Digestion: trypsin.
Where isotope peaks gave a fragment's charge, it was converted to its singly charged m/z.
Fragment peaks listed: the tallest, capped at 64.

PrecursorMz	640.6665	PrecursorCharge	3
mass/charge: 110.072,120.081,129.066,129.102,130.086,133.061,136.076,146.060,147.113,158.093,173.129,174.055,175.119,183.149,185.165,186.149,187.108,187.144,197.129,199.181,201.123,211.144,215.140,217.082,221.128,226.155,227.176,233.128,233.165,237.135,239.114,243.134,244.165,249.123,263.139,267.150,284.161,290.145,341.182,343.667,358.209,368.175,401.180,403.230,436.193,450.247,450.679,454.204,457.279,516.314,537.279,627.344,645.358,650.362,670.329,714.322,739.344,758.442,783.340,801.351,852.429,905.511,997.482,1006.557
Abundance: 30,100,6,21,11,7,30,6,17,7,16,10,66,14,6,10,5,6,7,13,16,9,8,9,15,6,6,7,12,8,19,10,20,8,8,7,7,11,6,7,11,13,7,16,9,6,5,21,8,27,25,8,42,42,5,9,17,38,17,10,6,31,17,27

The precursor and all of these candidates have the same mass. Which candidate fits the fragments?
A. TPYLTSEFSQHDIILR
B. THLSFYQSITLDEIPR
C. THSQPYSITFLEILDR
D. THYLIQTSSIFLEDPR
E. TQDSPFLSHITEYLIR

C

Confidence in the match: firm, 99%
Ion assignments: 120.08 -> immonium F; 175.12 -> y1; 645.36 -> y5; 758.44 -> y6; 905.51 -> y7; 136.08 -> immonium Y; 110.07 -> immonium H; 1006.56 -> y8; 516.31 -> y4; 454.20 -> b4; 239.11 -> b2; 997.48 -> b9-H2O; 783.34 -> b7-H2O; 201.12 -> int SI; 173.13 -> int SI-CO; 403.23 -> y3; 221.13 -> int TF-CO; 199.18 -> int IL-CO; 290.15 -> y2; 243.13 -> int LE; 801.35 -> b7; 714.32 -> b6; 436.19 -> b4-H2O; 215.14 -> int IT; 627.34 -> y5-H2O; 249.12 -> int TF; 197.13 -> int IT-H2O; 401.18 -> b7 2+; 158.09 -> y1-NH3; 227.18 -> int IL; 187.14 -> int IT-CO